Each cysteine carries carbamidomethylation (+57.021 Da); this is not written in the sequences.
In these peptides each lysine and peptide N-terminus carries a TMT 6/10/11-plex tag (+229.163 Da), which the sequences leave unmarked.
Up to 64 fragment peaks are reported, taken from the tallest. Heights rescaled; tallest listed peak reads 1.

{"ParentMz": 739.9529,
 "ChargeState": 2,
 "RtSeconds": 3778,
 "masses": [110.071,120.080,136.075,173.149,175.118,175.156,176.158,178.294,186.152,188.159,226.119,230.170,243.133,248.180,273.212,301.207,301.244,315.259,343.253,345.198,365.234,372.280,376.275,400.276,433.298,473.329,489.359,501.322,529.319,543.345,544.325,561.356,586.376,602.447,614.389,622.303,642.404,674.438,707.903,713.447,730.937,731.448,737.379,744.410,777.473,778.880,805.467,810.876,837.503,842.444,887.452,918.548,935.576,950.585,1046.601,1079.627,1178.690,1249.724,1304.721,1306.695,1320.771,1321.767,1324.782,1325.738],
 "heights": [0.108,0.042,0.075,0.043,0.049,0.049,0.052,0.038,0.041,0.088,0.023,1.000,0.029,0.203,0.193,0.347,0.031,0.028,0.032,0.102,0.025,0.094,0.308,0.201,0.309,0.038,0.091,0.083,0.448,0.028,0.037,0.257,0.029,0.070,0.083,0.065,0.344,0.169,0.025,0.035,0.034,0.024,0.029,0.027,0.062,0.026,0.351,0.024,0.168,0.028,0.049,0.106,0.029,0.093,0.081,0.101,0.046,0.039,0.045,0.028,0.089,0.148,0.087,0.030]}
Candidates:
- AVEIYIQGK (confidence 0.50)
- AVELYIQGK (confidence 0.50)
Peak identities, assuming the first: 230.170 -> cleaved tag, 529.319 -> b3, 805.467 -> b5, 301.207 -> b1, 642.404 -> b4, 433.298 -> y2, 376.275 -> y1, 561.356 -> y3, 400.276 -> b2, 273.212 -> a1, 674.438 -> y4, 837.503 -> y5, 918.548 -> b6, 1079.627 -> y7, 372.280 -> a2, 950.585 -> y6, 501.322 -> a3, 1046.601 -> b7, 136.075 -> immonium Y, 777.473 -> a5, 1178.690 -> y8, 544.325 -> y3-17, 243.133 -> int EI, 543.345 -> y3-18

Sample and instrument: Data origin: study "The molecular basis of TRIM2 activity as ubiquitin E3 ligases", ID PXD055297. Species in the dataset: Homo sapiens and Mus musculus. Conditions of this sample: method: TMT isobaric labelling, high pH reversed-phase fractionation, nanoLC-MS/MS DDA; fraction: fraction 3. Peptides were produced with trypsin as the protease. Spectra were acquired by HCD fragmentation.